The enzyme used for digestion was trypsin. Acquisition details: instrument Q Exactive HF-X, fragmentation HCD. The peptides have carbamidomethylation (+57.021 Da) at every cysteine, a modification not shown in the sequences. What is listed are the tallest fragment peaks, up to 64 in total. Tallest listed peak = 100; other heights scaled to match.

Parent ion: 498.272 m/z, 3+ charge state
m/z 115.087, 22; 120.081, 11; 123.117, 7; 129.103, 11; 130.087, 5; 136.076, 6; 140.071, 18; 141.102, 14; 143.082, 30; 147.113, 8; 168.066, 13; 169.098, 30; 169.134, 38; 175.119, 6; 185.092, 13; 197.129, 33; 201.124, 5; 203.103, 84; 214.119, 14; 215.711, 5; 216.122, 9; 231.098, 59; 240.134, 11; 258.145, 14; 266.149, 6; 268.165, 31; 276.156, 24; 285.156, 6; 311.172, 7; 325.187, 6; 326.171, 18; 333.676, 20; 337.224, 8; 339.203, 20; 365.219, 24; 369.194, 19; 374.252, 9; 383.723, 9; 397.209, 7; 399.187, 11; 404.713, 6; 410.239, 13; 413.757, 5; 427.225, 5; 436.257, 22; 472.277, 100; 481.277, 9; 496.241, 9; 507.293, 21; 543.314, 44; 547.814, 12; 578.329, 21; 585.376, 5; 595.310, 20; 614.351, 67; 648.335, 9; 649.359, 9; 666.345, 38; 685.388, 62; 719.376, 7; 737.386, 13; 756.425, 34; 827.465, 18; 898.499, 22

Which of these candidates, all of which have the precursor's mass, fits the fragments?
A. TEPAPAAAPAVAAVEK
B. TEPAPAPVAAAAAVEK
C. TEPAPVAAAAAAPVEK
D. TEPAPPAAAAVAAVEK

Option C. Count of matched b and y ions: 6 for A, 6 for B, 16 for C and 6 for D.

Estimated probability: 99%
Ions assigned: y1 = 147.113 | y2 = 276.156 | y4 = 472.277 | y5 = 543.314 | y6 = 614.351 | y7 = 685.388 | y8 = 756.425 | y9 = 827.465 | y10 = 898.499 | y12 2+ = 547.814 | b2 = 231.098 | b4 = 399.187 | b5 = 496.241 | b6 = 595.310 | b7 = 666.345 | b8 = 737.386 | y1-H2O = 129.103 | y1-NH3 = 130.087 | y2-H2O = 258.145 | b7-H2O = 648.335 | b8-H2O = 719.376 | a2 = 203.103 | AA-CO internal = 115.087 | PA-CO internal = 141.102 | AA internal = 143.082 | PA internal = 169.098 | PV-CO internal = 169.134 | PV internal = 197.129 | AAA internal = 214.119 | AAP internal = 240.134 | PAP internal = 266.149 | APV internal = 268.165 | AAAA internal = 285.156 | AAAP internal = 311.172 | PVE internal = 326.171 | APVA internal = 339.203 | PAPV internal = 365.219 | APVE internal = 397.209 | PVAAA internal = 410.239 | PAPVA internal = 436.257 | PVAAAA internal = 481.277 | PAPVAA internal = 507.293